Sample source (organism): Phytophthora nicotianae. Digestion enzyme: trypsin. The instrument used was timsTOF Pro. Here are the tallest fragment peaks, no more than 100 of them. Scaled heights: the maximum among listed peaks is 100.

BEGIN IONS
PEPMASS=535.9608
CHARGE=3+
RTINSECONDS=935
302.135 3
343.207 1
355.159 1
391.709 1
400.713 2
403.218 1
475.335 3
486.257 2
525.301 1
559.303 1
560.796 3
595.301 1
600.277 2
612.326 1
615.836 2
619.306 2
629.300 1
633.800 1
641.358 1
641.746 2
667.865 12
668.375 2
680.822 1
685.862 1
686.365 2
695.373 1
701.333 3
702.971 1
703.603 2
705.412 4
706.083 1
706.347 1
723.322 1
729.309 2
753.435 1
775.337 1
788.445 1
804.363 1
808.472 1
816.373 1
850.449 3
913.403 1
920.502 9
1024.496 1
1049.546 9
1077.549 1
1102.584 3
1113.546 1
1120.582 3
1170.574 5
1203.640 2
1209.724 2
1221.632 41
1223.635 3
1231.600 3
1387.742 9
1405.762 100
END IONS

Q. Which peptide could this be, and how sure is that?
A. SIAITAENTTESIKK
Confidence in the match: firm, 99%
Could also be: none close

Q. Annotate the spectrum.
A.
y6	705.412
y8	920.502
y9	1049.546
y10	1120.582
y10²⁺	560.796
y11	1221.632
y12²⁺	667.865
y13	1405.762
b7	686.365
y7-H2O	788.445
y10-H2O	1102.584
y13-H2O	1387.742
b11-H2O	1113.546
int TAE	302.135

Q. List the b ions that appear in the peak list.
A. b7.

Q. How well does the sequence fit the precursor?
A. Referenced to the computed m/z of 535.9613, the error is -1.0 ppm.

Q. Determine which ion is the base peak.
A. Peak at m/z 1405.762, assigned y13: the last 13 residues (AITAENTTESIKK), charge 1+.